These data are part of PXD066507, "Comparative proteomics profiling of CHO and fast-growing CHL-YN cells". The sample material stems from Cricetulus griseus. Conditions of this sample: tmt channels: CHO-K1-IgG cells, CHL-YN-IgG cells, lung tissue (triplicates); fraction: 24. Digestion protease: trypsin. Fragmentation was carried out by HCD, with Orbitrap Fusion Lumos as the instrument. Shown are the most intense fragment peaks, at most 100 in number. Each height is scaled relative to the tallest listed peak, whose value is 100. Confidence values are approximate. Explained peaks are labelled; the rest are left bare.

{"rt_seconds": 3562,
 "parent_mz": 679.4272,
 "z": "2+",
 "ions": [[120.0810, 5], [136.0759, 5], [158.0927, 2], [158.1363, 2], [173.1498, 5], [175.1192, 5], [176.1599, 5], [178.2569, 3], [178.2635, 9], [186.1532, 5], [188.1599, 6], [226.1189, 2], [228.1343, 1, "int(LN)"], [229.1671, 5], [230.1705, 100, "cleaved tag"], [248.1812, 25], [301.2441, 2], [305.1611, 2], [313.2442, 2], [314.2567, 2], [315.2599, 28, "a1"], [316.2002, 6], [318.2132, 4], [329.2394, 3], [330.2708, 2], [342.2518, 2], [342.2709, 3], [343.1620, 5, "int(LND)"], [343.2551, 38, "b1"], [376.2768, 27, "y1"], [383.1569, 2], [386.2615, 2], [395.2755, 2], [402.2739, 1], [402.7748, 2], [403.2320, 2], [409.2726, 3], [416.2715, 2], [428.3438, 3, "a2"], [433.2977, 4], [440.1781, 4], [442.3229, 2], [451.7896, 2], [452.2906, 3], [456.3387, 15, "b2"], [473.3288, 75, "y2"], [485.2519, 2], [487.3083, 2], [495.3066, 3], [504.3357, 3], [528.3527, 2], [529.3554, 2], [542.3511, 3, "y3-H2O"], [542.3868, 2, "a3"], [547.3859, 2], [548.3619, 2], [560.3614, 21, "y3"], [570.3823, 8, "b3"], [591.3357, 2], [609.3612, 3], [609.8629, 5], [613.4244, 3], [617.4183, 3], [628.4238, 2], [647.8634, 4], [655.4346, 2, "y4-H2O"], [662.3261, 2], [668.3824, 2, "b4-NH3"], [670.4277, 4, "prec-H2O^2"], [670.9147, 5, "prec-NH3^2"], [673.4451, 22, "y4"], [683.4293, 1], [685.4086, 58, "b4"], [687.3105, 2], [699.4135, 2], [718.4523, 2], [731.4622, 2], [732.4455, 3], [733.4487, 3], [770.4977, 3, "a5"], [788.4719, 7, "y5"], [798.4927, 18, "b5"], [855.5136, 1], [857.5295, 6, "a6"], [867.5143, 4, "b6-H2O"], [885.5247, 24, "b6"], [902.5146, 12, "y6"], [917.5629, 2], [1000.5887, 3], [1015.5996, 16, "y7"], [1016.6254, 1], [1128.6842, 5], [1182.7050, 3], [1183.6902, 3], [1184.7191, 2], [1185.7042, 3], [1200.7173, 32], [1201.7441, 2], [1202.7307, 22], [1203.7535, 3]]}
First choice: [TMT6plex]-ILNDLSPK[TMT6plex] (0.99)
Calculated mass: 1356.8382 Da; Precursor error: +1.2 ppm; Matched intensity: 65%; Backbone bonds with an ion: 7 of 7; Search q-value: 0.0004; Precursor neutral mass: 1356.840 Da; Residues whose order the peaks leave open: none
Probably mixed in: [TMT6plex]-LVSVLQNK[TMT6plex] (2+), giving b2 = 442.3229 | b3 = 529.3554 | b4 = 628.4238 | y4 = 731.4622 | y6 = 917.5629 | y7 = 1016.6254